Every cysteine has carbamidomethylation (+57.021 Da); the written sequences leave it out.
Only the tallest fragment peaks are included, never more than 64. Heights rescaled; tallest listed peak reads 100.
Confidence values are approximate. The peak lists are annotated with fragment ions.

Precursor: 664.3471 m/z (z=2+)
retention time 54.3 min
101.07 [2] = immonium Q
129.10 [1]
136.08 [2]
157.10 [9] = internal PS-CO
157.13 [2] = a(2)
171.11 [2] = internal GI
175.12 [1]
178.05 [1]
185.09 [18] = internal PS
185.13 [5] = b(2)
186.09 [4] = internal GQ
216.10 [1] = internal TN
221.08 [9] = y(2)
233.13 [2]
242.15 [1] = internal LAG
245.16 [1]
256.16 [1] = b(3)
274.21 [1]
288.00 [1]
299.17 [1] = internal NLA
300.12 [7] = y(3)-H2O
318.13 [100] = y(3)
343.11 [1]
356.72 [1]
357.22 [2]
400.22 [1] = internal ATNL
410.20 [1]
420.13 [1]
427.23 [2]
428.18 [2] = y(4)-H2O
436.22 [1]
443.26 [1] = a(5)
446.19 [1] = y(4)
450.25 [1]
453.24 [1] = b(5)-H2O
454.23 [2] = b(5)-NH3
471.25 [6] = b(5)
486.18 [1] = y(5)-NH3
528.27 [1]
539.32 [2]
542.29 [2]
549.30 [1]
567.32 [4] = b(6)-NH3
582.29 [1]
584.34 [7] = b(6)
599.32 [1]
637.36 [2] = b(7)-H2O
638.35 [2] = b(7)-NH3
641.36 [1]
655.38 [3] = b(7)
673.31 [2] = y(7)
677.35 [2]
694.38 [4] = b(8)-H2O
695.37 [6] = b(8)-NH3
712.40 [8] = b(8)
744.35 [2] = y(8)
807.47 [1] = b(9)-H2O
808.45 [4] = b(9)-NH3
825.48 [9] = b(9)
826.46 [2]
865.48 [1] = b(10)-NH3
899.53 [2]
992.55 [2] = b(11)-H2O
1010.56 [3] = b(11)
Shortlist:
1. IAATNLAGIGQPSD: secure
Modifications: none
Theoretical neutral mass: 1326.6779 Da
Cleavages seen: 10 of 13
Observed mass: 1326.680 Da
Order taken from the database: I1-A2, T4-N5, S13-D14

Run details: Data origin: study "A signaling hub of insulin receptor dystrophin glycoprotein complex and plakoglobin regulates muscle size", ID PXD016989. In terms of species, the sample is from Mus musculus. Anion exchange (Resource Q) peak fraction of mouse muscle plakoglobin complexes; SDS-PAGE, in-gel reduction, carbamidomethylation, trypsin digestion; C18 reverse-phase nanoLC, Q Exactive Plus, positive mode, top-10 HCD. Conditions of this sample: extract: anion exchange (Resource Q) protein complex fraction, SDS-PAGE lane in-gel digest. Digestion: trypsin. Fragmentation mode: HCD.